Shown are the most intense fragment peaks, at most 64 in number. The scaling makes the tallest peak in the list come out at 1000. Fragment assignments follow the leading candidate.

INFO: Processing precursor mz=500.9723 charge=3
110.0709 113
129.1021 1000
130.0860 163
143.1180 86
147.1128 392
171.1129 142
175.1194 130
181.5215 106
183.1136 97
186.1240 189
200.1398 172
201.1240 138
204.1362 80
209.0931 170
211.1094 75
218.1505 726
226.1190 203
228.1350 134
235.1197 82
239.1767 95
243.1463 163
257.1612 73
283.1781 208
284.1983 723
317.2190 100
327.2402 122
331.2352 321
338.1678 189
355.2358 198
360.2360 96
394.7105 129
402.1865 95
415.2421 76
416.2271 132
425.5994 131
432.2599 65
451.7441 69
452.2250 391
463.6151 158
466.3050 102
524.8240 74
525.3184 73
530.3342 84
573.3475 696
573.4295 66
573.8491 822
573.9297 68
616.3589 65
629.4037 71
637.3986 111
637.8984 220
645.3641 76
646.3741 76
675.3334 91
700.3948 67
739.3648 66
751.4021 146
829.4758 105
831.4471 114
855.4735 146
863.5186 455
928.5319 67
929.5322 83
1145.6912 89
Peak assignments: y1 +K = 147.1128 | y2 +A = 218.1505 | y3 +V = 317.2190 | y5 +NV = 530.3342 | y6 +V = 629.4037 | y8 +PH = 863.5186 | y8^2 = 432.2599 | y10^2 +GK = 524.8240 | y11 +P = 1145.6912 | y11^2 = 573.3475 | y12^2 +K = 637.3986 | b2 +IN = 228.1350 | y1-H2O = 129.1021 | y1-NH3 = 130.0860 | y2-NH3 = 201.1240 | y5-NH3^2 = 257.1612 | b2-NH3 = 211.1094 | b8-NH3 = 855.4735 | a2 = 200.1398 | KPG internal = 283.1781 | PGKPHV internal = 616.3589 | PHVNVV internal = 646.3741 | imm(H) = 110.0709 | y11^2 isotope = 573.8491
Peptide: INKPGKPHVNVVAK
Assignment confidence: confident
Competing matches: -
Molecular formula: C68H117N21O17
Monoisotopic mass: 1499.8936 Da
Mass error: +1.0 ppm
Backbone bonds with an ion: 9 of 13

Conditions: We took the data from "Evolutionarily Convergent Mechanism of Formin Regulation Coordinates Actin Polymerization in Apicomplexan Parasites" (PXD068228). This sample is of Toxoplasma gondii ME49 origin. Sample conditions: strain: ME49; extract: in-gel tryptic digest. Protein cleavage by trypsin. Measured on Orbitrap Eclipse.